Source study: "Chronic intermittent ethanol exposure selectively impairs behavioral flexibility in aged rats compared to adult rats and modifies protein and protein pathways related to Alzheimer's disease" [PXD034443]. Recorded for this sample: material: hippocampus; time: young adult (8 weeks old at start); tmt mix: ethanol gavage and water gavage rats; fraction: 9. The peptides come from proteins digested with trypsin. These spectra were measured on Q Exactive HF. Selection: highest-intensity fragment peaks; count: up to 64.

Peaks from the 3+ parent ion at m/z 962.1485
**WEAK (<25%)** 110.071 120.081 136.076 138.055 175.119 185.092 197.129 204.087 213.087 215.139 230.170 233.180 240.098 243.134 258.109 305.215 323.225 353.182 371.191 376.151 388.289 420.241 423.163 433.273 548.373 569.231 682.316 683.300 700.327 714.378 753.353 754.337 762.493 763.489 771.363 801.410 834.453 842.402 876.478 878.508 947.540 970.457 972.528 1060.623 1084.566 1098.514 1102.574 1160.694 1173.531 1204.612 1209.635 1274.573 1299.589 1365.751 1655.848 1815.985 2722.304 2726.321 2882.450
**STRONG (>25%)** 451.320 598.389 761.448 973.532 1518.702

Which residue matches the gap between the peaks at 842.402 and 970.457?
The distance between the peaks is 128.055, which fits the residue mass of glutamine (Q), 128.059.

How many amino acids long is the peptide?
The peptide is 24 residues long.

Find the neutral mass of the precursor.
M = (m/z − 1.00728) × 3 = 2883.424 Da.

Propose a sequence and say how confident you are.
1. IEGGTGNAAAQQNSLEQLEPDYFK(+304.21) | almost certain

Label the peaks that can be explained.
973.53 y5; 451.32 y1; 598.39 y2; 761.45 y3; 213.09 PD internal; 876.48 y4; 305.22 whole tag; 1102.57 y6; 243.13 b2; 700.33 b8; 136.08 Imm-Y; 376.15 PDY internal; 240.10 EQ-H2O internal; 371.19 LEQ internal; 185.09 PD-CO internal; 120.08 Imm-F; 771.36 b9; 1299.59 b14; 1084.57 y6-H2O; 258.11 EQ internal; 970.46 b11; 842.40 b10; 215.14 a2; 683.30 b8-NH3; 1655.85 y11-NH3; 682.32 b8-H2O; 353.18 LEQ-H2O internal; 754.34 b9-NH3; 753.35 b9-H2O; 1098.51 b12

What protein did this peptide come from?
Receptor-binding cancer antigen expressed on SiSo cells (Ebag9, Q5PQP2), residues 73 to 96.

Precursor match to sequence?
We calculate m/z 962.1477, so the error is +0.9 ppm.

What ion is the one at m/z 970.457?
m/z: 970.457 | Ion: b11 | Description: the first 11 residues (IEGGTGNAAAQ), charge 1+

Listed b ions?
b2, b8, b9, b10, b11, b12 and b14.